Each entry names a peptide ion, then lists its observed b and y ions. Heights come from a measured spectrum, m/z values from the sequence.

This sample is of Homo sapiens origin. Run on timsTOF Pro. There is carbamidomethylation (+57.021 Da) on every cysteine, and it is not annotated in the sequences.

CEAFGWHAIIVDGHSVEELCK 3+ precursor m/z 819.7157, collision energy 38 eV
290.081	496	b2+
307.143	795	y2+
361.118	767	b3+
420.228	303	y3+
480.195	578	b8++
501.240	507	y8++
508.186	138	b4+
529.750	330	y9++
536.737	440	b9++
549.270	338	y4+
565.208	330	b5+
587.264	421	y10++
636.798	523	y11++
678.313	142	y5+
693.340	295	y12++
728.838	429	b13++
749.882	543	y13++
751.287	43	b6+
777.381	413	y6+
785.401	440	y14++
797.367	444	b14++
840.883	366	b15++
853.930	562	y15++
864.413	999	y7+
888.346	35	b7+
954.939	271	b17++
959.383	150	b8+
975.481	346	y17++
1001.472	409	y8+
1019.460	385	b18++
1049.015	500	y18++
1058.494	503	y9+
1072.467	212	b9+
1076.002	366	b19++
1084.533	417	y19++
1149.055	661	y20++
1173.521	287	y10+
1185.551	47	b10+
1272.589	150	y11+
1284.619	378	b11+
1385.673	236	y12+

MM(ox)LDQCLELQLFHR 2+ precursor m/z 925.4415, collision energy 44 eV
279.083	700	b2+
312.178	572	y2+
392.167	741	b3+
459.246	149	y3+
507.194	999	b4+
635.253	412	b5+
700.389	505	y5+
795.283	360	b6+
813.473	433	y6+
908.367	180	b7+
942.516	108	y7+
1037.410	438	b8+
1055.600	288	y8+
1215.630	422	y9+
1278.553	386	b10+
1458.716	355	y11+

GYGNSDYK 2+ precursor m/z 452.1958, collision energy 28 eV
310.176	500	y2+
425.203	902	y3+
512.235	377	y4+
626.278	622	y5+
683.299	999	y6+

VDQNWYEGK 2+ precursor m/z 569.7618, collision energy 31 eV
215.103	753	b2+
343.161	999	b3+
496.240	515	y4+
682.320	507	y5+
796.362	715	y6+
924.421	77	y7+
1039.448	938	y8+

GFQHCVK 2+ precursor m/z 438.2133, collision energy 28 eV
246.181	508	y2+
406.212	966	y3+
470.215	500	b4+
543.271	999	y4+
630.245	672	b5+
671.329	770	y5+

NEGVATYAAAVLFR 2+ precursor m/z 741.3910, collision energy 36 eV
301.114	650	b3+
322.187	257	y2+
400.183	509	b4+
435.271	625	y3+
471.220	429	b5+
534.340	423	y4+
605.377	460	y5+
676.414	999	y6+
735.331	429	b7+
747.451	349	y7+
877.405	674	b9+
910.515	478	y8+
1011.562	607	y9+
1082.599	821	y10+
1181.668	288	y11+
1238.689	398	y12+